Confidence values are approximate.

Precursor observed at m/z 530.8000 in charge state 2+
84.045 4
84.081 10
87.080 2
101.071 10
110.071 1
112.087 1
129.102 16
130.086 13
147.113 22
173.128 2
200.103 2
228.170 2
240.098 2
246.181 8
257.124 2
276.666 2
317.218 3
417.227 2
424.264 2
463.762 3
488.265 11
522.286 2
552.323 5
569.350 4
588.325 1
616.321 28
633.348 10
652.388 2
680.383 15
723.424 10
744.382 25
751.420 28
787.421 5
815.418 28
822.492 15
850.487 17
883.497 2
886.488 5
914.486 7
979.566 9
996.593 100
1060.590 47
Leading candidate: RM[Oxidation]LAQQAVK
Confidence in the match: very strong, 99%
Modified residues: oxidation on M2 | Molecular formula: C44H81N15O13S | Theoretical neutral mass: 1059.5859 Da | Matched intensity: 66% | Bonds covered: 6 of 8 | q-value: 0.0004 | Order taken from the database: R1-L3
Annotation:
Q-NH3 immonium 84.045
K-NH3 immonium 84.081
Q immonium 101.071
R-NH3 immonium 112.087
y_1-H2O 129.102
y_1-NH3 130.086
y_1 147.113
y_2-H2O 228.170
y_2 246.181
y_3 317.218
b_3 417.227
b_4-CH4SO 424.264
b_4 488.265
precursor-NH3²⁺ 522.286
b_5-CH4SO 552.323
a_5 588.325
b_5 616.321
b_6-CH4SO 680.383
b_6 744.382
b_7-CH4SO 751.420
a_7 787.421
b_7 815.418
b_8-CH4SO 850.487
a_8 886.488
b_8 914.486
precursor 1060.590

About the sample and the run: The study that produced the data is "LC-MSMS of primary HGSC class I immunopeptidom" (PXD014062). The sample under study is from Homo sapiens. Experimental condition: material: ovarian tumor tissue; clinical group: high-grade serous ovarian carcinoma; extract: MHC class I immunoprecipitated peptides (W6/32). Peptides analyzed as is, no protease digest. What were the spectra measured on? Q Exactive HF.